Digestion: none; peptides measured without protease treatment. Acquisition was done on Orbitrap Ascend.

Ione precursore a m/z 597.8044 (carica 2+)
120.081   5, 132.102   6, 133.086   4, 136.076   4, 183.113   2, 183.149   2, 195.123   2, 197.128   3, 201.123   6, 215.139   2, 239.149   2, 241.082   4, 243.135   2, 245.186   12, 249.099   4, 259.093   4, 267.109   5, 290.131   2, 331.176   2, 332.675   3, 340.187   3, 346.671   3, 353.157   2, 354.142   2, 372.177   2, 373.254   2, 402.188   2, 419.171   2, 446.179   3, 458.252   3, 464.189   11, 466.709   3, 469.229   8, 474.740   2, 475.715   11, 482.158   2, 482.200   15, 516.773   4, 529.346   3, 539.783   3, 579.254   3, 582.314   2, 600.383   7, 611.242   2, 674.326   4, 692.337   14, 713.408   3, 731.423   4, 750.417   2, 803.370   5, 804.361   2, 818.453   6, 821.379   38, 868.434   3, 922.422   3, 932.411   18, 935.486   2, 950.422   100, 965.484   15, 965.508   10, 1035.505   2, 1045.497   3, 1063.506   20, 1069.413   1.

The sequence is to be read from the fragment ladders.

The precursor appears at m/z 597.8044 with charge 2+; its neutral mass is 1193.594 Da.

y ions read from the C-terminal end; the starting point is water plus a proton (19.018):
y1 132.102: +113.084 = L/I
y2 245.186: +113.084 = L/I
y? 713.408: +468.222 = residues left unassigned
MH+ minus the last y ion: 481.19 = residues left unassigned

The b series goes from the N-terminus, and its starting value is a proton (1.007):
b2 267.109: +266.102 = a gap (could be E + H, in either order)
b3 354.142: +87.033 = S
b4 482.200: +128.058 = Q
b5 579.254: +97.054 = P
b6 692.337: +113.083 = L/I
b7 821.379: +129.042 = E
b8 950.422: +129.043 = E
b9 1063.506: +113.084 = L/I
Interval from the last b ion to the full peptide (MH+ less H2O): 113.08 = L/I

Sequence with mass gaps: <gap 266.102>SQPLEELL. Any L could be I.

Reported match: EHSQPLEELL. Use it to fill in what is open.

Gap 266.102 -> EH (266.102)
Calculated mass 1193.593 Da; observed 1193.594 Da.

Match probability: 99%
Fragment matches: {"950.42": "b8", "821.38": "b7", "1063.51": "b9", "932.41": "b8-18", "482.20": "b4", "692.34": "b6", "245.19": "y2", "464.19": "b4-18", "475.72": "b8(2+)", "469.23": "int(PLEE)", "132.10": "y1", "267.11": "b2", "803.37": "b7-18", "259.09": "int(EE)", "241.08": "int(EE-18)", "674.33": "b6-18", "249.10": "b2-18", "340.19": "int(PLE)", "1045.50": "b9-18", "922.42": "a8", "713.41": "y6", "579.25": "b5", "346.67": "b6(2+)", "466.71": "b8-18(2+)", "582.31": "int(PLEEL)", "402.19": "b7-18(2+)", "354.14": "b3", "215.14": "int(LE-28)", "353.16": "int(HSQ)", "372.18": "int(LEE)", "1035.51": "a9", "243.14": "int(LE)", "290.13": "b5(2+)"}
Probably mixed in: EVFSMAGVVVR (2+, m/z 597.32): y3 373.25, y5 529.35, y6 600.38, y7 731.42, y8 818.45